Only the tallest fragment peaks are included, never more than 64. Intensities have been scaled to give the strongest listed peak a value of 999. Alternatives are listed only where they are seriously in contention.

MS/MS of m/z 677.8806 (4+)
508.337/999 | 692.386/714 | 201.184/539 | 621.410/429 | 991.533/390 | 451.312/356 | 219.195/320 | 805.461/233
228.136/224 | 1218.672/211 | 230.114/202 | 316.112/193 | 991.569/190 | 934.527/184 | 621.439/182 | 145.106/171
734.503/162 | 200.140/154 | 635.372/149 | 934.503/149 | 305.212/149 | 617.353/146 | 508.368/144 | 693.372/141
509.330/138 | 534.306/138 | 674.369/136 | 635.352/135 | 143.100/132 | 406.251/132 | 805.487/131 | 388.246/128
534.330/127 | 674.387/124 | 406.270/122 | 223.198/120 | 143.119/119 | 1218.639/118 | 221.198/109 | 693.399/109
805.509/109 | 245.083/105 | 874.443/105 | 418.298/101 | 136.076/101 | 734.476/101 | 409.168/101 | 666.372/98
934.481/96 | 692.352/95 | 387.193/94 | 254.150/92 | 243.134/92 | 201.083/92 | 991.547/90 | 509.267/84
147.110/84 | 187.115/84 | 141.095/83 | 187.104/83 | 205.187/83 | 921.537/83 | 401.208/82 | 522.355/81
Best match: [iTRAQ8plex]-TQTGIEGLNIAEDVTQLIGK[iTRAQ8plex] (0.90)
PTMs: an iTRAQ 8-plex tag on the N-terminus and an iTRAQ 8-plex tag on K20
Molecular formula: C104[13C]14H202N30[15N]2O39
Calculated monoisotopic mass: 2707.5217 Da
Explained intensity: 36%
Organism: Arachis hypogaea
Observed mass: 2707.493 Da
Matched peaks: 451.312: y1, 508.337: y2, 734.503: y4, 635.372: b3, 692.386: b4, 805.461: b5, 934.503: b6, 991.533: b7, 1218.672: b9, 617.353: b3-H2O, 674.369: b4-H2O, 316.112: int AED, 305.212: cleaved tag

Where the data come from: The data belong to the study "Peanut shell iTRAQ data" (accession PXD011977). Species: Arachis hypogaea. Recorded for this sample: run type: fraction series; material: shell; extract: high-pH reversed-phase peptide fraction; itraq channels: mixed treatment conditions. Protease used: trypsin. Note that the instrument was TripleTOF 5600.